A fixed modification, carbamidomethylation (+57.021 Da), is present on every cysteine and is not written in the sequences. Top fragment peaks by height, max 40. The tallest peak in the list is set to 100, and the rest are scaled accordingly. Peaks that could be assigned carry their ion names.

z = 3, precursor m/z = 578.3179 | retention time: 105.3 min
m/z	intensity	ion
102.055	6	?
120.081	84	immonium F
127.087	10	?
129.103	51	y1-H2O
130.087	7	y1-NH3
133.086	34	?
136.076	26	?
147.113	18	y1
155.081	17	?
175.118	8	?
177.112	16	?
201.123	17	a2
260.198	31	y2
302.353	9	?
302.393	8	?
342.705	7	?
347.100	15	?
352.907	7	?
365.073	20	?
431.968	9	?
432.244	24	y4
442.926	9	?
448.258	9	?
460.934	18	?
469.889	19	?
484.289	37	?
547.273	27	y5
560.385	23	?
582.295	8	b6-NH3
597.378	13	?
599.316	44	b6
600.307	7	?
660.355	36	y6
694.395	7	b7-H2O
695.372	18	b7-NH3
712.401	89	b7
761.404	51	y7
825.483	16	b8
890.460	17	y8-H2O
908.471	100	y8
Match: DLKAGNILFTLDGDIK
How sure: firm
Theoretical neutral mass: 1731.9407 Da | Error: -5.1 ppm | Intensity explained: 66% | Backbone bonds with an ion: 9 of 15 | Protein match: STE20-like serine/threonine-protein kinase (SLK, Q9H2G2)

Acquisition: Species of origin: Homo sapiens. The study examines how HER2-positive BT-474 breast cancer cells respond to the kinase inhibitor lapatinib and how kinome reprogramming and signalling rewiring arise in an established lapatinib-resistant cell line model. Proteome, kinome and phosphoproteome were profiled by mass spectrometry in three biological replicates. Sample details: material: cultured breast cancer cells; fraction: 01. The enzyme used for digestion was trypsin. MS2 fragmentation method: HCD.